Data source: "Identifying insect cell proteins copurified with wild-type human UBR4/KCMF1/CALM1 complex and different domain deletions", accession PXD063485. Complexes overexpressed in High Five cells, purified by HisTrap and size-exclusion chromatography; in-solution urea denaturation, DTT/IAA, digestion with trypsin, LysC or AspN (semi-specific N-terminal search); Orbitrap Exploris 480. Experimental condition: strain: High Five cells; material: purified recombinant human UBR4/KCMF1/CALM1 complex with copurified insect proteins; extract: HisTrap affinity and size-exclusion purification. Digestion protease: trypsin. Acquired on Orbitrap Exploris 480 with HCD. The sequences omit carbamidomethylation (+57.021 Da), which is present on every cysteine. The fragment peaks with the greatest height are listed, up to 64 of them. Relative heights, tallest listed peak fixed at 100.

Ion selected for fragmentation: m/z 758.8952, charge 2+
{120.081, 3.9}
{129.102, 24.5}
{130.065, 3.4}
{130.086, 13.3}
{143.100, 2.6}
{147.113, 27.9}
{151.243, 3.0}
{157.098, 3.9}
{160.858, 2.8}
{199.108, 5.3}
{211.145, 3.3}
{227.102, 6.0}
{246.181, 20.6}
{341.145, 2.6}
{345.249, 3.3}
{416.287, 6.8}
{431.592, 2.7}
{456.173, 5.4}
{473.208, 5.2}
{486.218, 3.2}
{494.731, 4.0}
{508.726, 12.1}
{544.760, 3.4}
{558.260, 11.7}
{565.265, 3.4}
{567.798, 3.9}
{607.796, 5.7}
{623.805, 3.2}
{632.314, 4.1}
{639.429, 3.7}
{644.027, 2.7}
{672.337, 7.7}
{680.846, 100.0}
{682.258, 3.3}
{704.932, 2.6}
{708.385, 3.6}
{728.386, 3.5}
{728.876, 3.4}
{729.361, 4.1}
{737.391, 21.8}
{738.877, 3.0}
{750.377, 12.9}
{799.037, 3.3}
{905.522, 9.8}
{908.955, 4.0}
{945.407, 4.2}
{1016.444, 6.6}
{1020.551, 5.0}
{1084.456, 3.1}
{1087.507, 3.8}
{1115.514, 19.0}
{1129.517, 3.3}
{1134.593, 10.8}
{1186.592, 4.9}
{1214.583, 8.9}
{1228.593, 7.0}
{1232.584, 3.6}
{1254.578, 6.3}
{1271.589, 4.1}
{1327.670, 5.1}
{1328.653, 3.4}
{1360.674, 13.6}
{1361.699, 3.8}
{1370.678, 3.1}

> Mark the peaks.
147.113: y1 +K; 246.181: y2 +V; 345.249: y3 +V; 416.287: y4 +A; 905.522: y8; 1020.551: y9 +D; 1134.593: y10 +N; 567.798: y10++; 632.314: y11++ +E; 1360.674: y12 +P; 680.846: y12++; 157.098: b1 +[Carbamyl]-I; 1271.589: b11; 1370.678: b12 +V; 130.086: y1-NH3; 623.805: y11-NH3++; 672.337: y12-NH3++; 1084.456: b9-NH3; 1254.578: b11-NH3; 129.102: a1; 750.377: parent-NH3++; 199.108: internal-PE-CO; 227.102: internal-PE; 341.145: internal-PEN; 456.173: internal-PEND; 120.081: imm. F

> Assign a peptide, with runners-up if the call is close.
1) [Carbamyl]-IPENDFARDAVVK (0.90)

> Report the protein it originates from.
60 kDa SS-A/Ro ribonucleoprotein homolog (LOC113494479, A0A7E5VK22), residues 172 to 184.

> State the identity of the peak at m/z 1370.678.
For m/z 1370.678, the assignment is b12: the first 12 residues (IPENDFARDAVV), charge 1+.

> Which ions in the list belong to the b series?
b1, b11 and b12.

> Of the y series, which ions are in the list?
y1, y2, y3, y4, y8, y9, y10, y11 and y12.